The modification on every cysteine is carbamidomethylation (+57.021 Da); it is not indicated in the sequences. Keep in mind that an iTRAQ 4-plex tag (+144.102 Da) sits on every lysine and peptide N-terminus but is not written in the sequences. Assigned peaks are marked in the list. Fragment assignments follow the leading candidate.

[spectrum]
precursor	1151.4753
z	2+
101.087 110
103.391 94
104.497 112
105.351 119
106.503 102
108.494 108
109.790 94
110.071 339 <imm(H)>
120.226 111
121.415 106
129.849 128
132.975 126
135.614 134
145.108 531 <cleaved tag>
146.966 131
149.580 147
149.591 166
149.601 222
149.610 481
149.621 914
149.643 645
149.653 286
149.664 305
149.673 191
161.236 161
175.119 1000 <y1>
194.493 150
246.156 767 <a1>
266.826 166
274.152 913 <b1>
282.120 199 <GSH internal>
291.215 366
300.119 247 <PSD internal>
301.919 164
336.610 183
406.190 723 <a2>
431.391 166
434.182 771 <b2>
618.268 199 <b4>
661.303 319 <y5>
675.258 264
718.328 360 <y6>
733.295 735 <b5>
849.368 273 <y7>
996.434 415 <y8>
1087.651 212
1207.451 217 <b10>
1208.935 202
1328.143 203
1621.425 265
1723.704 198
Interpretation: ECPSDECGAGVFMGSHFDR
Confidence in the match: 0.99
Modified residues: only the fixed ones
Chemical formula: C92[13C]3H140N27[15N]O33S3
Calculated monoisotopic mass: 2300.9371 Da
Intensity explained: 52%
Bond coverage: 10 of 18
Neutral mass: 2300.936 Da
Residues the ladder does not order: P3-S4, E6-G10, S15-D18

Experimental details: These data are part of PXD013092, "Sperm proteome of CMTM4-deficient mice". The sample analysed here came from Mus musculus. Recorded for this sample: material: sperm; itraq mix: Cmtm4 knockout and wild type. Protease: trypsin. For these measurements the instrument was Q Exactive.